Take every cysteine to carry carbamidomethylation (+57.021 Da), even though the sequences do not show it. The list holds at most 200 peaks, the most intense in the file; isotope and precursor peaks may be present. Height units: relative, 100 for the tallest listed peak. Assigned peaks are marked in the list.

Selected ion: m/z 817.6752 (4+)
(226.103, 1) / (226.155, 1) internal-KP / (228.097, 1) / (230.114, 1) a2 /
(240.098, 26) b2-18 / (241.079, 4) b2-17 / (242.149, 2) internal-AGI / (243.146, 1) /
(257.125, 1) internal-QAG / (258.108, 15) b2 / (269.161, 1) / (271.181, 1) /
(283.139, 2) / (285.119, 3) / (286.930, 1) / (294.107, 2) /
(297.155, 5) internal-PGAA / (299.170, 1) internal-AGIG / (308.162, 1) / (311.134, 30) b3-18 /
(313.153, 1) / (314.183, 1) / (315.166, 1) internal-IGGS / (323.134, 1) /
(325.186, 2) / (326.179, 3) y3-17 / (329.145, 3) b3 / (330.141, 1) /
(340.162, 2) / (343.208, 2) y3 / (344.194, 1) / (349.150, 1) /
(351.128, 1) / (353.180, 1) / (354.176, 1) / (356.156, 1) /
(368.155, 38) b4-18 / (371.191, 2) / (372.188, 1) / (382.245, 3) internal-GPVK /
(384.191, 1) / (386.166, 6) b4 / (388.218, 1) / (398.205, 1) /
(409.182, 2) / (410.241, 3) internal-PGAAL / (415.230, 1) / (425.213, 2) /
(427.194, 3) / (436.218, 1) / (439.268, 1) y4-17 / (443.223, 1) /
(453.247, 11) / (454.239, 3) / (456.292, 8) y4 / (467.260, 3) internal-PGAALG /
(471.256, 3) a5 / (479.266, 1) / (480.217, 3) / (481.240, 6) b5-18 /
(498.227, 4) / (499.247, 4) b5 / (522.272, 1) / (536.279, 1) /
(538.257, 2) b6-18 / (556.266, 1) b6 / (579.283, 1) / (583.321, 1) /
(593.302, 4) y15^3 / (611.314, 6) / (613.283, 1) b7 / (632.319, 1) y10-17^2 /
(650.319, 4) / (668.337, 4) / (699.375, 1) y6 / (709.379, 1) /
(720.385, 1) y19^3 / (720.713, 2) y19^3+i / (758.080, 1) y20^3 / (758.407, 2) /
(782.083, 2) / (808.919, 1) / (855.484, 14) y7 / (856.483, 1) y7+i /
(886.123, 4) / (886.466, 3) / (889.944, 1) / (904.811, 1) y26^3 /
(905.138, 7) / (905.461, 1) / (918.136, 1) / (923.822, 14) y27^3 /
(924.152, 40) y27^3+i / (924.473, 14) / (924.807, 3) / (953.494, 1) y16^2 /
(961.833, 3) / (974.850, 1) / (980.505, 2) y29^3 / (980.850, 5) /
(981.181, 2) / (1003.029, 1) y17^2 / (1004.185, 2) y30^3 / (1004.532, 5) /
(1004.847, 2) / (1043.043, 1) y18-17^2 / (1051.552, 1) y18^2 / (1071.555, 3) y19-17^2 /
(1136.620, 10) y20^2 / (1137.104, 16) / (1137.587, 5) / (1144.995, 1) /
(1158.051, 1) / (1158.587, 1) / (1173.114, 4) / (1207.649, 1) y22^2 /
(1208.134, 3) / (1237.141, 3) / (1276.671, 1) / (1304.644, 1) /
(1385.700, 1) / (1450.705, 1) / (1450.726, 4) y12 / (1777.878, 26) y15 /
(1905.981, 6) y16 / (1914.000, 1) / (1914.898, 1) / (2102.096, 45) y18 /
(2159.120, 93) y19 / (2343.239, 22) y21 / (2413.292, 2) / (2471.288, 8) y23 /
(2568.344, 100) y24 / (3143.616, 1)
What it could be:
- EQAGIGGSPGAALGPVKPTEGLYFDRNELPAR | near certain, 99%
Formula: C144H227N41O46
Error: +1.0 ppm
Bond coverage: 21 of 31

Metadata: Sample origin: Sordaria macrospora. The digesting enzyme was trypsin.